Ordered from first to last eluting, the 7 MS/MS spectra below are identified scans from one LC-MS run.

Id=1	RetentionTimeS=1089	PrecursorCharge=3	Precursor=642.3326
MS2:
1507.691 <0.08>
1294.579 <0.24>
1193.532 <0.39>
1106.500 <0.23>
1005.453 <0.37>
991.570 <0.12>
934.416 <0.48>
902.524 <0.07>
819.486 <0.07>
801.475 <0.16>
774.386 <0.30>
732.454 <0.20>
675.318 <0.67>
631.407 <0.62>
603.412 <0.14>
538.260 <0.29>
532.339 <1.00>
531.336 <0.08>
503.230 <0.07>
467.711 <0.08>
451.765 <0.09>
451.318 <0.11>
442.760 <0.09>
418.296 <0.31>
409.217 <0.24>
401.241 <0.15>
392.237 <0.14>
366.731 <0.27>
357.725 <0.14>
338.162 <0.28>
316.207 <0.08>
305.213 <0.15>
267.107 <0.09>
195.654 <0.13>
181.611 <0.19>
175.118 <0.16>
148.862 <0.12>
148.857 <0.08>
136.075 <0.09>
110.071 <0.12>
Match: [TMTpro]-INVTSTAC[Carbamidomethyl]VHEFSR 99%
Modifications: a TMTpro tag on the N-terminus and carbamidomethylation on C8
Elemental formula: C76[13C]7H134N22[15N]2O26S
Theoretical neutral mass: 1923.9797 Da
Stretches of unproven order: F12-S13
Annotation: 110.07 imm(H), 175.12 y1, 267.11 int HE, 305.21 whole tag, 338.16 y5^2+, 409.22 y3, 418.30 b1, 467.71 y7^2+, 503.23 y8^2+, 532.34 b2, 538.26 y4, 603.41 a3, 631.41 b3, 675.32 y5, 732.45 b4, 774.39 y6, 801.48 b5-H2O, 819.49 b5, 902.52 b6-H2O, 934.42 y7, 991.57 b7, 1005.45 y8, 1106.50 y9, 1193.53 y10, 1294.58 y11, 1507.69 y13

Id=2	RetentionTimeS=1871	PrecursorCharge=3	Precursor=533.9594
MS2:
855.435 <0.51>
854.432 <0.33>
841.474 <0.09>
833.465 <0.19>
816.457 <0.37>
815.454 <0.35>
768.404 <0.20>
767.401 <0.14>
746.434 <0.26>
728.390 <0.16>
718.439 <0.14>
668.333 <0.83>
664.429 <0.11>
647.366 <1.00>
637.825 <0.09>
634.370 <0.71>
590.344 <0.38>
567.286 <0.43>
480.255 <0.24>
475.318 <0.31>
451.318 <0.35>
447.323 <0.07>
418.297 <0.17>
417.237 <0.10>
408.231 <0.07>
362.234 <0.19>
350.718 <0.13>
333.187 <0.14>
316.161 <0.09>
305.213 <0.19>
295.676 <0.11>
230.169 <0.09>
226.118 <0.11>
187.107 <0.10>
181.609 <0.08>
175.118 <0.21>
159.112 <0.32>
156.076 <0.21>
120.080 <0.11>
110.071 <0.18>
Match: [TMTpro]-GIDGVSVTSFSAR 99%
Modifications: a TMTpro tag on the N-terminus
Elemental formula: C63[13C]7H115N17[15N]2O23
Theoretical neutral mass: 1598.8589 Da
Stretches of unproven order: S11-A12
Annotation: 120.08 imm(F), 159.11 int VS-CO, 175.12 y1, 187.11 int VS, 305.21 whole tag, 316.16 y3-NH3, 333.19 y3, 362.23 b1, 447.32 a2, 475.32 b2, 480.26 y4, 567.29 y5, 590.34 b3, 647.37 b4, 668.33 y6, 718.44 a5, 746.43 b5, 767.40 y7, 815.45 b6-H2O, 816.46 b6-H2O 13C, 833.47 b6, 854.43 y8

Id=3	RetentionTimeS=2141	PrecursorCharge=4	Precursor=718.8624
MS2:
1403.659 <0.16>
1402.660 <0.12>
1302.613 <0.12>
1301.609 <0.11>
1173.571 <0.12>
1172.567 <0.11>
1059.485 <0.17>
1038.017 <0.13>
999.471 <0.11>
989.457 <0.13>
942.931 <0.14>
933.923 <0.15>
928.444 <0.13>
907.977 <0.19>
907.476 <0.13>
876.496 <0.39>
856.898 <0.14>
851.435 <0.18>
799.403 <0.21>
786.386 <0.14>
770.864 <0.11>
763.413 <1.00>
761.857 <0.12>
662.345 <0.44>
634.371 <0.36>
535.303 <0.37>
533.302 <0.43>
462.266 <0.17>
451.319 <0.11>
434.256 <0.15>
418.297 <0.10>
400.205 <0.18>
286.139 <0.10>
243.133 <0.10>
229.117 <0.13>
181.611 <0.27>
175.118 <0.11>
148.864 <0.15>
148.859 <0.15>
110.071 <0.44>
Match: [TMTpro]-ETVEILETNHTELMEHEASLSR 99%
Modifications: a TMTpro tag on the N-terminus
Elemental formula: C115[13C]7H199N31[15N]2O44S
Theoretical neutral mass: 2871.4245 Da
Stretches of unproven order: L6-H10, S19-S21
Annotation: 110.07 imm(H), 175.12 y1, 229.12 int VE, 243.13 int EI, 400.21 y7^2+, 434.26 b1, 462.27 y4, 533.30 y5, 535.30 b2, 634.37 b3, 662.35 y6, 763.41 b4, 799.40 y7, 876.50 b5, 907.48 b13^2+, 907.98 b13^2+ 13C, 928.44 y8, 933.92 y16-NH3^2+, 1059.49 y9, 1172.57 y10, 1173.57 y10 13C, 1301.61 y11, 1302.61 y11 13C, 1402.66 y12, 1403.66 y12 13C

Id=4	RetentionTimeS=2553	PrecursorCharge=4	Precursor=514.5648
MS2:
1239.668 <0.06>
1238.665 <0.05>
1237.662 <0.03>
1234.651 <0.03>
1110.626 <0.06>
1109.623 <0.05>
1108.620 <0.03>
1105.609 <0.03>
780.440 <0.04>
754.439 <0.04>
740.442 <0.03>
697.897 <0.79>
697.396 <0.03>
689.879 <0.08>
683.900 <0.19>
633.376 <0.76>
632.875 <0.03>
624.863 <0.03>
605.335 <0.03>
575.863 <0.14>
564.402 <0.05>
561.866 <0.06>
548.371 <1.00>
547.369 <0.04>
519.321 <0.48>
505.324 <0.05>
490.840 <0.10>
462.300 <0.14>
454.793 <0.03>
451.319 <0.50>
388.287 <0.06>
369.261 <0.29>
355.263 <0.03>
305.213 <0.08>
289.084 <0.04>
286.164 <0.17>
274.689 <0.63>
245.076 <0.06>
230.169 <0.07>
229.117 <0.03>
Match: [TMTpro]-K[TMTpro]WNLDELPK[TMTpro] 99%
Modifications: a TMTpro tag on the N-terminus, a TMTpro tag on K1 and a TMTpro tag on K9
Elemental formula: C77[13C]21H158N16[15N]6O24
Theoretical neutral mass: 2054.2346 Da
Stretches of unproven order: none
Annotation: 229.12 int LD, 245.08 int DE, 274.69 y2^2+, 305.21 whole tag, 369.26 b1^2+, 451.32 y1, 462.30 b2^2+, 519.32 b3^2+, 548.37 y2, 575.86 b4^2+, 624.86 b5-NH3^2+, 633.38 b5^2+, 697.90 b6^2+, 754.44 b7^2+

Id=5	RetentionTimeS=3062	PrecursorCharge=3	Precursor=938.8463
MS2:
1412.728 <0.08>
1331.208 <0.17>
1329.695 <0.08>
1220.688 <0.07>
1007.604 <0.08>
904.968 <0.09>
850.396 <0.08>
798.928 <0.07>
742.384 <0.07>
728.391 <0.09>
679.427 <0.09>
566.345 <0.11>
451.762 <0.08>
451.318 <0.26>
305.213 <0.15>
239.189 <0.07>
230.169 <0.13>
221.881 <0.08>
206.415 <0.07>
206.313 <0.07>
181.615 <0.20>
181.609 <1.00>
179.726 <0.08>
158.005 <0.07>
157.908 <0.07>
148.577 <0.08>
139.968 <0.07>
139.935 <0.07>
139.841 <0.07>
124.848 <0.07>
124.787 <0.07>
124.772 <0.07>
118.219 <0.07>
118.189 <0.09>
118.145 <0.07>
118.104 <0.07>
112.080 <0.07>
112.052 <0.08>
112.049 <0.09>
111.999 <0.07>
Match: [TMTpro]-SAWPRPGEPEALPDSLQLDK[TMTpro] 90%
Modifications: a TMTpro tag on the N-terminus and a TMTpro tag on K20
Elemental formula: C114[13C]14H202N28[15N]4O38
Theoretical neutral mass: 2813.5209 Da
Stretches of unproven order: S1-R5, P6-D14, S15-Q17
Annotation: 305.21 whole tag, 451.32 y1, 451.76 b5^2+, 566.35 y2, 679.43 y3, 1007.60 y6

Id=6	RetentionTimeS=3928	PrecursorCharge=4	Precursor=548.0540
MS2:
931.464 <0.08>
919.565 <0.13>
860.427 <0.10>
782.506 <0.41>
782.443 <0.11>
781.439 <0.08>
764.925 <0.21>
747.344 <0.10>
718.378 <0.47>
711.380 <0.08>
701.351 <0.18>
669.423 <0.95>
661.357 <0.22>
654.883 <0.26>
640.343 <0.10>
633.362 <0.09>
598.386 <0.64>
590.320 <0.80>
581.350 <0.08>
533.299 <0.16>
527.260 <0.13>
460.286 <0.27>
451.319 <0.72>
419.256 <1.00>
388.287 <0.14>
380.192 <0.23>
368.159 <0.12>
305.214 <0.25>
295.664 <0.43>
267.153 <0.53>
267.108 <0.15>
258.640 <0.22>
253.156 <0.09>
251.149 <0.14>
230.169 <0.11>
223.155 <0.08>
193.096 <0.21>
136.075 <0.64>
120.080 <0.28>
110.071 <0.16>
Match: [TMTpro]-NNGAGYFLEHLAFK[TMTpro] 99%
Modifications: a TMTpro tag on the N-terminus and a TMTpro tag on K14
Elemental formula: C90[13C]14H155N21[15N]4O26
Theoretical neutral mass: 2188.1926 Da
Stretches of unproven order: L8-E9
Annotation: 110.07 imm(H), 120.08 imm(F), 136.08 imm(Y), 223.16 int HL-CO, 251.15 int HL, 267.11 int EH, 305.21 whole tag, 368.16 int GYF, 380.19 int LEH, 419.26 b1, 451.32 y1, 460.29 y5^2+, 527.26 int FLEH, 533.30 b2, 581.35 y7^2+, 590.32 b3, 598.39 y2, 633.36 a4, 654.88 y8^2+, 661.36 b4, 669.42 y3, 701.35 b5-NH3, 718.38 b5, 764.93 y10^2+, 782.51 y4, 919.57 y5

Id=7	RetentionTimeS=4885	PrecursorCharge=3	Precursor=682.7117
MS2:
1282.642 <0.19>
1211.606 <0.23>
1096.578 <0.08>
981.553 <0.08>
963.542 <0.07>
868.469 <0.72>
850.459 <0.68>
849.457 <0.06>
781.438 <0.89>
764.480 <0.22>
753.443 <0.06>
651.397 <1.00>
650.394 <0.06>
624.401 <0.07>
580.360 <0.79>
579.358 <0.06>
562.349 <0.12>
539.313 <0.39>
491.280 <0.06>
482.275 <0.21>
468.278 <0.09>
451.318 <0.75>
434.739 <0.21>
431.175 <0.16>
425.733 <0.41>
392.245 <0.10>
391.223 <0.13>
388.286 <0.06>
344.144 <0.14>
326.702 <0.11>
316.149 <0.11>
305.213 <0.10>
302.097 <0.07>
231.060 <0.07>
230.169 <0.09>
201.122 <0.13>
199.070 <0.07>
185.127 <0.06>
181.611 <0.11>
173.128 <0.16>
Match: [TMTpro]-SFLESIDDALAEK[TMTpro] 99%
Modifications: a TMTpro tag on the N-terminus and a TMTpro tag on K13
Elemental formula: C79[13C]14H150N16[15N]4O30
Theoretical neutral mass: 2045.1178 Da
Stretches of unproven order: L3-E4
Annotation: 173.13 int SI-CO, 185.13 int AL, 201.12 int SI, 231.06 int DD, 302.10 int DDA, 305.21 whole tag, 316.15 int SID, 344.14 int IDD, 392.25 b1, 431.18 int SIDD, 451.32 y1, 539.31 b2, 562.35 y2-H2O, 580.36 y2, 624.40 a3, 651.40 y3, 753.44 a4, 764.48 y4, 781.44 b4, 850.46 b5-H2O, 868.47 b5, 963.54 b6-H2O, 981.55 b6, 1096.58 b7, 1211.61 b8, 1282.64 b9

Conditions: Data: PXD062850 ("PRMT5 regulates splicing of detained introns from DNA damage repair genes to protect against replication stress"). organism=Homo sapiens. Urea lysis, reduction and alkylation, chloroform-methanol precipitation, LysC/trypsin digestion, TMT labelling, basic pH reversed-phase fractionation (96 concatenated to 24, 12 analysed), LC-MS/MS on Orbitrap Eclipse. Recorded for this sample: material: Merkel cell carcinoma cells. The sample was digested using trypsin. Spectra from Orbitrap Eclipse, fragmentation method HCD.